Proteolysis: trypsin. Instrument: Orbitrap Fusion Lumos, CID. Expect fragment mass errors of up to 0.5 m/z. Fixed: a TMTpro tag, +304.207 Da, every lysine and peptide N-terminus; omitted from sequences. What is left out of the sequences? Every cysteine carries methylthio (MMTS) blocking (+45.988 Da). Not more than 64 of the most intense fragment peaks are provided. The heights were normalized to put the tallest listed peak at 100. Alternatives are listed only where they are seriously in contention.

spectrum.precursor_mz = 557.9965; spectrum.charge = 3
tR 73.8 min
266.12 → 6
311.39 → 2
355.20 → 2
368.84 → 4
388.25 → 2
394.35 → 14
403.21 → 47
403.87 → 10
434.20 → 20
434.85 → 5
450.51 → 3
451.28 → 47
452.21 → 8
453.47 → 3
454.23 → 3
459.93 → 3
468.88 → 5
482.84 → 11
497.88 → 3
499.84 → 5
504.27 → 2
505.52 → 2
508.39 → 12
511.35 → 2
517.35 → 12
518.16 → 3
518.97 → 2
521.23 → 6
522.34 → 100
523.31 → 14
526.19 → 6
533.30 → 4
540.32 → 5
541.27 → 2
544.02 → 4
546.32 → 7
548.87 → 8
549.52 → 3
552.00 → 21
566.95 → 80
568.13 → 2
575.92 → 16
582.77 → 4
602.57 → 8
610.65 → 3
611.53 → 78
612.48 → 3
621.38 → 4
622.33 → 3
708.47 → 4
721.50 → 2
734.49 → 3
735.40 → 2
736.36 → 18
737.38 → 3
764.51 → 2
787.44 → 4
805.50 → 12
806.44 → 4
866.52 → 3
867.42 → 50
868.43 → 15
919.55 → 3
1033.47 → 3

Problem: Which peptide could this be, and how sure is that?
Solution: GFINMPSVAK
ID confidence: secure, 99%

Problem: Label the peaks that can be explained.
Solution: 394.35 [y5-H2O^2] | 403.21 [y5^2] | 434.20 [b5^2 or y1-NH3] | 451.28 [y1] | 452.21 [y1+i] | 468.88 [y6^2] | 482.84 [b6^2] | 517.35 [b7-H2O^2 or y7-NH3^2] | 522.34 [y2] | 523.31 [y2+i] | 552.00 [precursor-H2O^3] | 566.95 [b8-H2O^2] | 575.92 [b8^2] | 602.57 [b9-H2O^2] | 611.53 [b9^2] | 621.38 [y3] | 708.47 [y4] | 736.36 [b4] | 737.38 [b4+i] | 787.44 [y5-H2O] | 805.50 [y5] | 806.44 [y5+i] | 867.42 [b5] | 868.43 [b5+i]

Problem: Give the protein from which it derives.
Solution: PHD finger protein 3 (PHF3, Q92576), residues 1211 to 1220.

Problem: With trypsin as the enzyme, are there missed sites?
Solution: Missed sites: 0.